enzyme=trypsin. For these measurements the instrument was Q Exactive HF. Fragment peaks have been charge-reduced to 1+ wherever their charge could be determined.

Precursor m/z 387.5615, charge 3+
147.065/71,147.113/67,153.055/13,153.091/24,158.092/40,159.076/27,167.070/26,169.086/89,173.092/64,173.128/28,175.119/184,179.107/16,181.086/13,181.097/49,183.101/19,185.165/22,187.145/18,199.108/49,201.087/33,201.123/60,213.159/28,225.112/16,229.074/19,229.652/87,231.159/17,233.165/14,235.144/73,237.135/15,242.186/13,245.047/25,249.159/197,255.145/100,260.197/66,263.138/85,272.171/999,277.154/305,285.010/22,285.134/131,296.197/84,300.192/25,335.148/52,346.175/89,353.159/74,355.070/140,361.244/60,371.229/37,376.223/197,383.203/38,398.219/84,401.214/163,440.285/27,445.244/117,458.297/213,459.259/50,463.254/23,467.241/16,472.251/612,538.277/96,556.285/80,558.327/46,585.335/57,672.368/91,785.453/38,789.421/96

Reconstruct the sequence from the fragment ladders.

Given a precursor m/z of 387.5615 and a charge of 3+, the neutral mass equals 1159.663 Da.

The y ions, taken from the C-terminus, build up from water plus a proton (19.018):
y1 175.119: +156.101 = R
y2 272.171: +97.052 = P
y3 401.214: +129.043 = E
y4 472.251: +71.037 = A
y5 585.335: +113.084 = L/I
y6 672.368: +87.033 = S
y7 785.453: +113.085 = L/I
From the last y ion to the intact peptide (MH+): 375.22 = an unresolved gap

With a proton (1.007) as the starting point, the b ladder from the N-terminus reads:
b2 277.154: +276.147 = possibly L/I + Y (order not shown)
b3 376.223: +99.069 = V

These steps get as far as [276.147]VLSLAEPR, leaving the gaps open. Any L could be I.

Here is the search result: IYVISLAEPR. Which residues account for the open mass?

IY accounts for the 276.147 gap (calc. 276.147).
Whole peptide: calculated 1159.660 Da, measured 1159.663.

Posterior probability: 99%
What each peak is:
158.09  y1-NH3
173.09  int(AE-CO)
173.13  int(IS-CO)
175.12  y1
185.17  int(VI-CO)
201.09  int(AE)
201.12  int(IS)
213.16  int(VI)
235.14  int(YV-CO)
249.16  a2
255.15  y2-NH3
263.14  int(YV)
272.17  y2
277.15  b2
300.19  int(VIS)
376.22  b3
383.20  y3-H2O
401.21  y3
463.25  int(YVIS)
472.25  y4
558.33  b5-H2O
585.34  y5
672.37  y6
785.45  y7